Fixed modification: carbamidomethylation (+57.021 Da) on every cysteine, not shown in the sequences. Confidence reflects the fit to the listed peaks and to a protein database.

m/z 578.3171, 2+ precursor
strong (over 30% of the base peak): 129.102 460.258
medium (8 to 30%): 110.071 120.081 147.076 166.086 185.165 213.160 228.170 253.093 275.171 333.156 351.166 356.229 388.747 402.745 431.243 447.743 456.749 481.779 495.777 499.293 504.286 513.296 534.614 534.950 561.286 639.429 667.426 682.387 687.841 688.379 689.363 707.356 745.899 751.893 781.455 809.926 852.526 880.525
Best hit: LVQRGIHDAF
Estimated probability: 99%
Other candidates: none
Formula: C52H82N16O14; Monoisotopic mass: 1154.6196 Da; Intensity explained: 32%; Protein: Succinate-semialdehyde dehydrogenase, mitochondrial (ALDH5A1, P51649); Protein positions: 347-356; Observed mass: 1154.620 Da
Fragment annotation:
y1+	166.086
b2+	213.160
b6+	667.426
b7++	402.745
b8++	460.258
b9++	495.777
a2+	185.165
a6+	639.429
Imm-H	110.071
Imm-F	120.081

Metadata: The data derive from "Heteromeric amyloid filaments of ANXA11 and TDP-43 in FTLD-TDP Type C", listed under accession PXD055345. Origin (species): Homo sapiens. The sample: material: prefrontal cortex, sarkosyl-insoluble filament extract; clinical group: FTLD-TDP type C; extract: sarkosyl-insoluble, chymotrypsin digest; fraction: 3. The proteins were cleaved with chymotrypsin. Precursors were fragmented using HCD; instrument: Q Exactive Plus.